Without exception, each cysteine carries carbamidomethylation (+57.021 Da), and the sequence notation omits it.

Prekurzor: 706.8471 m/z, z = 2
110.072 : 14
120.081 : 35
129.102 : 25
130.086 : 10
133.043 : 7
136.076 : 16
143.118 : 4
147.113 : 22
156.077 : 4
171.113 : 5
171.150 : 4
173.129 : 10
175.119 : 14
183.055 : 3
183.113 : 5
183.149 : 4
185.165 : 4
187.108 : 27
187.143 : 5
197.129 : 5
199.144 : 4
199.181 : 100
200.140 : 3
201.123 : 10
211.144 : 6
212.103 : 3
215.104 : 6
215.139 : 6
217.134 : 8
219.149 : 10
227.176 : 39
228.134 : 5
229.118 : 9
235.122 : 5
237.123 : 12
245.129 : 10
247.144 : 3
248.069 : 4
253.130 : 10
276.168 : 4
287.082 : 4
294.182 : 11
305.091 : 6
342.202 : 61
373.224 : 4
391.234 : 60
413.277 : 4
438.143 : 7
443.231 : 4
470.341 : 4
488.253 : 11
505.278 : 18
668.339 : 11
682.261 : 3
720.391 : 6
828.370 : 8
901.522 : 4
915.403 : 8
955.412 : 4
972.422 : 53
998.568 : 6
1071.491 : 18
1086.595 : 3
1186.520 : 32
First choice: LLDVGSCYNPFK
Conf.: 0.50
Alternatives: LIDVGSCYNPFK [0.50]
Leucine and isoleucine cannot be told apart here.
Neutral mass: 1411.680 Da
Explained peaks for the first candidate: 199.181 (a2+), 342.202 (b3+), 391.234 (y3+), 972.422 (y8+), 227.176 (b2+), 120.081 (imm. F), 1186.520 (y10+), 187.108 (int. DV-CO), 129.102 (y1-H2O+), 147.113 (y1+), 505.278 (y4+), 1071.491 (y9+), 136.076 (imm. Y), 294.182 (y2+), 668.339 (y5+), 488.253 (y4-NH3+), 201.123 (int. LD-CO), 245.129 (int. PF), 130.086 (y1-NH3+), 229.118 (int. LD), 828.370 (y6+), 915.403 (y7+), 217.134 (int. PF-CO), 438.143 (int. CYN), 133.043 (imm. C(cam)), 215.104 (int. DV), 305.091 (int. GSC), 373.224 (y3-H2O+), 276.168 (y2-H2O+), 287.082 (int. GSC-H2O), 248.069 (int. SC), 212.103 (int. NP)

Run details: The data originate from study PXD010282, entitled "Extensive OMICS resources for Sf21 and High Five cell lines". Species in the dataset: Spodoptera frugiperda and Trichoplusia ni. Sample conditions: strain: Sf21; material: cells; extract: tryptic peptides, high pH reversed-phase prefractionated; method: MaxQuant Andromeda peak list, HCD FTMS. Enzymatic digestion was performed using trypsin. Where isotope peaks gave a fragment's charge, it was converted to its singly charged m/z.